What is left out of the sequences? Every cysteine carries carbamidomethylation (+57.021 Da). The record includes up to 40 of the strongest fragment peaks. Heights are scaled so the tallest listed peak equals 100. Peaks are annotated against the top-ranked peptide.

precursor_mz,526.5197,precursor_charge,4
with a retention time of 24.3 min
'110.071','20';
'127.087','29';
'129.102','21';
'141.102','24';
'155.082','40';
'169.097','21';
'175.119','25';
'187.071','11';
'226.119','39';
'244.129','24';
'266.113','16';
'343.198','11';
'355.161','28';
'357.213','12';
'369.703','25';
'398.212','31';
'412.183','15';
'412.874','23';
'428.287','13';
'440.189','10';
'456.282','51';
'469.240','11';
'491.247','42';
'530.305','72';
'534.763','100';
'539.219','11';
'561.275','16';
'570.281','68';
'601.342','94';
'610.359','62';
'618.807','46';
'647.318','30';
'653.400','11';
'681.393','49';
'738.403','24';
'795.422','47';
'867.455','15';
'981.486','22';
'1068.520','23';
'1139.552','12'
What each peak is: 175.12 y_1+ | 530.31 y_5+ | 601.34 y_6+ | 738.40 y_7+ | 369.70 y_7++ | 795.42 y_8+ | 398.21 y_8++ | 981.49 y_10+ | 491.25 y_10++ | 1068.52 y_11+ | 534.76 y_11++ | 1139.55 y_12+ | 570.28 y_12++ | 618.81 y_13++ | 412.87 y_13+++ | 647.32 y_14++ | 244.13 b_2+ | 343.20 b_3+ | 456.28 b_4+ | 610.36 b_6+ | 681.39 b_7+ | 867.46 b_9+ | 561.28 y_12-H2O++ | 226.12 b_2-H2O+ | 428.29 a_4+ | 653.40 a_7+ | 127.09 internal PG-CO | 141.10 internal PA-CO | 155.08 internal PG | 169.10 internal PA | 187.07 internal EG | 355.16 internal PGAE | 412.18 internal PGAEG | 110.07 imm H
Interpretation: KDVLPGAEGPASGEGHAGNLAR (99%)
Calculated mass: 2102.0505 Da
Mass error: -0.4 ppm
Share of listed intensity explained: 94%
Measured neutral mass: 2102.050 Da
Order not fixed by the main ion series: K1-D2, P5-G6, G13-E14, G18-A21

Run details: Conditions of this sample: run type: standard. Fragmentation mode: HCD. These are synthetic peptides, not a digest.